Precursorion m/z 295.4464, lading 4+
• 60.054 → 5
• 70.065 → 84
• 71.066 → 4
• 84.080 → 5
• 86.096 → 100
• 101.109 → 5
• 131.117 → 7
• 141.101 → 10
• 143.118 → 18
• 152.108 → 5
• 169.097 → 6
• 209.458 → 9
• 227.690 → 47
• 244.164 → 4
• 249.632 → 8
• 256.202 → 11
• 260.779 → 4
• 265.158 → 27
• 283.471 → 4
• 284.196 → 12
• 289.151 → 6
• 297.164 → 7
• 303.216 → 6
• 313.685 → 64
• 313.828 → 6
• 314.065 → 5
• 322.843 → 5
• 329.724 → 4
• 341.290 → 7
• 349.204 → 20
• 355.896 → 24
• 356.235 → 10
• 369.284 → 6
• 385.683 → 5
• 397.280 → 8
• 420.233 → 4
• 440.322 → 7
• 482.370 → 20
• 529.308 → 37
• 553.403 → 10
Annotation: 303.216 (y2 +RK), 152.108 (y2^2), 529.308 (y4 +PE), 265.158 (y4^2), 313.685 (y5^2 +P), 209.458 (y5^3), 349.204 (y6^2 +A), 355.896 (y9^3 +K(me)II), 256.202 (b2 +IK(me)), 369.284 (b3 +I), 482.370 (b4 +I), 553.403 (b5 +A), 341.290 (a3), 141.101 (int. AP-CO), 169.097 (int. AP), 440.322 (int. K(me)IIA), 70.065 (imm. P), 84.080 (imm. K-NH3), 86.096 (imm. L/I), 101.109 (imm. K)
Sequence: IK(me)IIAPPERK [85%]
PTMs: methylation on K2; Elemental formula: C55H99N15O13; Precursor mass error: +1.5 ppm; Bonds covered: 7 of 9; Residues whose order the peaks leave open: P7-E8, R9-K10

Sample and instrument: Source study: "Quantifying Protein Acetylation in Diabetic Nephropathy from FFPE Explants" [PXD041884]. Source organism: Homo sapiens. The study tests whether lysine acetylation and protein abundance differ in formalin-fixed paraffin-embedded kidney explant tissue from patients with diabetic kidney disease (n=5) compared with non-diabetic donors (n=7). Total proteome and acetyl-lysine immunoprecipitated peptides were profiled. The deposited runs are group-pooled samples acquired in MS/MS mode to build the peptide identification library. Recorded for this sample: material: kidney explant tissue (formalin-fixed paraffin-embedded); clinical group: non-diabetic control. Cleaved with trypsin. Fragment spectra were generated by CID and measured on 6550 iFunnel Q-TOF LC/MS.